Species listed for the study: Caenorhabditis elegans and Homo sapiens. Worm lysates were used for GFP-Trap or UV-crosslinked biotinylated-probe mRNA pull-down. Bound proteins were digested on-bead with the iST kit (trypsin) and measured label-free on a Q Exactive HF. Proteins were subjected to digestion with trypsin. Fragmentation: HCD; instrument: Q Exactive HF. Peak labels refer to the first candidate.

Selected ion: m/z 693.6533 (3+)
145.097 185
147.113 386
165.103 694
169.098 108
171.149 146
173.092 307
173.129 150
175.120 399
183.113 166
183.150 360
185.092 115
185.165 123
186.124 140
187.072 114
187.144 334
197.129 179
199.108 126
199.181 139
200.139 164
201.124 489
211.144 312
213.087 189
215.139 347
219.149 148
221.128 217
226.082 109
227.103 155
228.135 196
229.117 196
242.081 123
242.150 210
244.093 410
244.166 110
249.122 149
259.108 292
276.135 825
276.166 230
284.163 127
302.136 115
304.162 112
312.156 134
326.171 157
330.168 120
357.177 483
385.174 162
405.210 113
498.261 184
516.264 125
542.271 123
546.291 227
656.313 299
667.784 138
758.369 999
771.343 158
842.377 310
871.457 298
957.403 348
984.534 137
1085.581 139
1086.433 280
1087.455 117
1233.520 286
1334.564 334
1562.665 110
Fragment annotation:
175.120: y1
259.108: b2-NH3
276.135: b2
276.166: y2
312.156: internal-DIT-H2O
330.168: internal-DIT
357.177: internal-IQD
405.210: y3
542.271: y4
656.313: y5
667.784: y11++
771.343: y6
842.377: y7
957.403: y8
1233.520: y10
1334.564: y11
1562.665: y13
Best candidate: FQIQDITFEDADNHETR
ID confidence: 0.99
Other contenders: nothing close
PTMs: none
Formula: C89H131N25O33
Calculated mass: 2077.9341 Da
Error: +1.9 ppm
Explained intensity: 31%
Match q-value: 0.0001
Source protein: Spectrin beta chain (unc-70, E0AHA7)